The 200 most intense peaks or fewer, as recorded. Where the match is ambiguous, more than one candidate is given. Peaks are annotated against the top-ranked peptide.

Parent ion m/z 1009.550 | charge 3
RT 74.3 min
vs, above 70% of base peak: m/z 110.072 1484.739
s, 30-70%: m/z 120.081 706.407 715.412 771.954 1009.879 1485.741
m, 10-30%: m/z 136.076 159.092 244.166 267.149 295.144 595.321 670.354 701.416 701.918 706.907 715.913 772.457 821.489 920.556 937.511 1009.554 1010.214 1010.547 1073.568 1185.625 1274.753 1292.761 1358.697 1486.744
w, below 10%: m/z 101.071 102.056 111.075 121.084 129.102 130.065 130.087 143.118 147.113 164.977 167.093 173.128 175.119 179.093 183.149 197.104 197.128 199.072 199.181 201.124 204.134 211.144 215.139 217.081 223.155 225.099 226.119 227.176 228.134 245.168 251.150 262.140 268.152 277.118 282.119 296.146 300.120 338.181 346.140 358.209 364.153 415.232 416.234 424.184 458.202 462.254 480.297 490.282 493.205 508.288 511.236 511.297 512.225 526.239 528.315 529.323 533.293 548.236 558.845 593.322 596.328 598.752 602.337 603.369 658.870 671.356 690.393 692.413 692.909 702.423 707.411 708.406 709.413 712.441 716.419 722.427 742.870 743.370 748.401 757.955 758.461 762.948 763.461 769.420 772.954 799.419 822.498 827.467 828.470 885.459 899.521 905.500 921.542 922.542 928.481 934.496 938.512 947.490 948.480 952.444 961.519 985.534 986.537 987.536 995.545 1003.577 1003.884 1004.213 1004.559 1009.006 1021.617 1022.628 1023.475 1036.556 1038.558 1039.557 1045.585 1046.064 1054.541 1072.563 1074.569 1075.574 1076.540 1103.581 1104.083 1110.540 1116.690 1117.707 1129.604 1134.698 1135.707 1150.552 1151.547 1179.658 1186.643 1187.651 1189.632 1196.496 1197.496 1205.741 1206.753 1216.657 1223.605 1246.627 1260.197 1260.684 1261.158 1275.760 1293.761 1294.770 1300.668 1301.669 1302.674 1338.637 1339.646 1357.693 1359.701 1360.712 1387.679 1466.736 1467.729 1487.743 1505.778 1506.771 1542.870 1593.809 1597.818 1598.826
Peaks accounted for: imm. H at 110.072, imm. H M+1 at 111.075, imm. F at 120.081, imm. F M+1 at 121.084, y1-H2O at 129.102, y1-NH3 at 130.087, y1 at 147.113, int(LS-CO) at 173.128, int(LP-CO) at 183.149, int(SH-CO) at 197.104, int(TL-H2O) at 197.128, a2 at 199.181, int(LS) at 201.124, int(LP) at 211.144, int(TL) at 215.139, int(HL-CO) at 223.155, int(SH) at 225.099, b2 at 227.176, int(HL) at 251.150, y2 at 262.140, y5²⁺ at 267.149, int(SH(cam)) at 282.119, int(PSD) at 300.120, int(SHL) at 338.181, int(DFT-H2O) at 346.140, int(DFT) at 364.153, y4 at 462.254, a4 at 480.297, b4-H2O at 490.282, b4 at 508.288, y5 at 533.293, int(PSDFT) at 548.236, b10-H2O²⁺ at 558.845, y11²⁺ at 593.322, b5 at 595.321, b5 M+1 at 596.328, b11²⁺ at 603.369, y6 at 670.354, y6 M+1 at 671.356, b6-H2O at 690.393, b13-H2O²⁺ at 706.407, b13-H2O²⁺ M+1 at 706.907, b13-H2O²⁺ M+2 at 707.411, b6 at 708.406, b6 M+1 at 709.413, b13²⁺ at 715.412, b13²⁺ M+1 at 715.913, b13²⁺ M+2 at 716.419, y14²⁺ at 742.870, y14²⁺ M+1 at 743.370, b14-H2O²⁺ at 762.948, y7 at 769.420, b14²⁺ at 771.954, b14²⁺ M+1 at 772.457, b14²⁺ M+2 at 772.954, y15²⁺ at 799.419, b7 at 821.489, b7 M+1 at 822.498, b8 at 920.556, y9 at 937.511, y9 M+1 at 938.512, parent-NH3³⁺ at 1003.884, parent-NH3³⁺ M+1 at 1004.213, parent³⁺ at 1009.554, b9 at 1021.617, b9 M+1 at 1022.628, b19-H2O²⁺ at 1036.556, y10 at 1038.558, y10 M+1 at 1039.557, b19²⁺ at 1045.585, y21²⁺ at 1103.581, y21²⁺ M+1 at 1104.083, b10-H2O at 1116.690, b21²⁺ at 1129.604, b10 at 1134.698, b10 M+1 at 1135.707, y11 at 1185.625, b11 at 1205.741, b11 M+1 at 1206.753, y23²⁺ at 1216.657, y24²⁺ at 1260.197, b12-H2O at 1274.753, b12-H2O M+1 at 1275.760, b12 at 1292.761, b12 M+1 at 1293.761, b12 M+2 at 1294.770, y12 at 1300.668, y12 M+1 at 1301.669, y12 M+2 at 1302.674, y13 at 1387.679, y14-H2O at 1466.736, y14-H2O M+1 at 1467.729, y14 at 1484.739, y14 M+1 at 1485.741, y14 M+2 at 1486.744, y14 M+3 at 1487.743, y15 at 1597.818, y15 M+1 at 1598.826
Suggested sequence: LLSH(cam)SLLVTLASHLPSDFTPAVHASLDK 70% / (cam)-LLSHSLLVTLASHLPSDFTPAVHASLDK 5%
Too few site-determining ions to place the modification firmly.
Measured neutral mass: 3025.628 Da

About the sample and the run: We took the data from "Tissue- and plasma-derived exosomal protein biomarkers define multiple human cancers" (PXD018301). Species listed for the study: Homo sapiens and Mus musculus. Recorded for this sample: strain: 4T1 (breast cancer cell line); material: exosomes from cell culture supernatant; extract: sequential ultracentrifugation, tryptic digest. Enzymatic digestion was performed using trypsin. Fragmented using HCD.